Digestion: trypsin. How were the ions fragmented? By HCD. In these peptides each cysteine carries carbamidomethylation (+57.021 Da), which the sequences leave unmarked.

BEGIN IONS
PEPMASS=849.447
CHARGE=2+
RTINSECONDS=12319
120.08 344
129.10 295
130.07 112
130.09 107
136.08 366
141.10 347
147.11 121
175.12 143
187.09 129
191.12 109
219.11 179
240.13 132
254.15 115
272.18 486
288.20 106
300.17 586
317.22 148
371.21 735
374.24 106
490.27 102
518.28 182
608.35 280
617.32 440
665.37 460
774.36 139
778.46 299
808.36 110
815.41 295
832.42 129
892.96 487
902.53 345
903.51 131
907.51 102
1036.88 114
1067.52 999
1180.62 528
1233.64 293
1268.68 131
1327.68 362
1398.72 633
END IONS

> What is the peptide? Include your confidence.
LWAFICELGPHGGLK
Confidence: 0.99
Other contenders: none

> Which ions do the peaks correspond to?
120.08 -> imm. F; 129.10 -> y1-H2O; 130.09 -> y1-NH3; 147.11 -> y1; 191.12 -> int. AF-CO; 219.11 -> int. AF; 272.18 -> a2; 300.17 -> b2; 317.22 -> y3; 371.21 -> b3; 374.24 -> y4; 518.28 -> b4; 608.35 -> y6; 665.37 -> y7; 778.46 -> y8; 1067.52 -> y10; 1180.62 -> y11; 1327.68 -> y12; 1398.72 -> y13

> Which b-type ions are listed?
b2, b3 and b4.

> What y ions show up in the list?
y1, y3, y4, y6, y7, y8, y10, y11, y12 and y13.